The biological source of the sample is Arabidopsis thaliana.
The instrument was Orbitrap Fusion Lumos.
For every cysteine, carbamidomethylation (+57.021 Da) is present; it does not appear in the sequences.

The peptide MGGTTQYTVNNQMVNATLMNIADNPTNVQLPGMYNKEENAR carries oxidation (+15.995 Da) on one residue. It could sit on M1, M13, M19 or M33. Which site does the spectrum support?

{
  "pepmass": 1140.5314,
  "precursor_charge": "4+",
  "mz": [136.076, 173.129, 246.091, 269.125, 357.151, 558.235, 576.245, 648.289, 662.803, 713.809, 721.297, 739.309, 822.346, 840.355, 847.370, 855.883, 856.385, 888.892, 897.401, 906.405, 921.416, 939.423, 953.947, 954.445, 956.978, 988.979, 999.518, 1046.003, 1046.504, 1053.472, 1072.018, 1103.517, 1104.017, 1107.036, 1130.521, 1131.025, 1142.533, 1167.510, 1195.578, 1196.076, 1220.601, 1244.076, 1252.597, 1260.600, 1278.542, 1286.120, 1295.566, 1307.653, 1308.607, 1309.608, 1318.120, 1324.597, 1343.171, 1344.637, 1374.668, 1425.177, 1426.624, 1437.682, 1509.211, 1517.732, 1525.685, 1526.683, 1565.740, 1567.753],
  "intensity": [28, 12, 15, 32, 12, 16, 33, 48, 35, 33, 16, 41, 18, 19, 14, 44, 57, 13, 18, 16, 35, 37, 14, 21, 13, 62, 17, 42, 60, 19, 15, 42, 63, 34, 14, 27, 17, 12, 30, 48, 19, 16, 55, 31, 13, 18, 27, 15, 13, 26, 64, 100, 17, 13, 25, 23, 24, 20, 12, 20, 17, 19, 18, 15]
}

The evidence from y_17^2+ at 988.979, y_22^2+ at 1252.597 and y_11 at 1324.597 fits M33 and not M19. Looking at y_17^2+ at 988.979, y_23^2+ at 1318.120 and y_11 at 1324.597, the match is with M33, not with M13. For y_17^2+ at 988.979, y_23^2+ at 1318.120 and y_11 at 1324.597, M33 gives a match and placement on M1 gives none. The modified site is M33, giving MGGTTQYTVNNQMVNATLMNIADNPTNVQLPGM(ox)YNKEENAR.

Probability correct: 99%
Assigned peaks: imm Y (136.076), b_3 (246.091), int(NNQ) (357.151), b_6-H2O (558.235), b_6 (576.245), y_11^2+ (662.803), b_7-H2O (721.297), b_7 (739.309), b_8-H2O (822.346), b_8 (840.355), b_9-H2O (921.416), b_9 (939.423), y_17-CH4SO^2+ (956.978), y_17^2+ (988.979), y_18^2+ (1046.003), y_18^2+ isotope (1046.504), b_10 (1053.472), y_19^2+ (1103.517), y_19^2+ isotope (1104.017), y_20-NH3^2+ (1130.521), y_20-NH3^2+ isotope (1131.025), b_11 (1167.510), y_21^2+ (1195.578), y_21^2+ isotope (1196.076), y_22-CH4SO^2+ (1220.601), y_22-NH3^2+ (1244.076), y_22^2+ (1252.597), y_11-CH4SO (1260.600), b_12-NH3 (1278.542), y_23-CH4SO^2+ (1286.120), b_12 (1295.566), y_23-NH3^2+ (1309.608), y_23^2+ (1318.120), y_11 (1324.597), y_24^2+ (1374.668), y_25^2+ (1425.177), b_13 (1426.624), y_12 (1437.682), y_27-NH3^2+ (1509.211), y_27^2+ (1517.732), b_14 (1525.685), b_14 isotope (1526.683), y_13 (1565.740)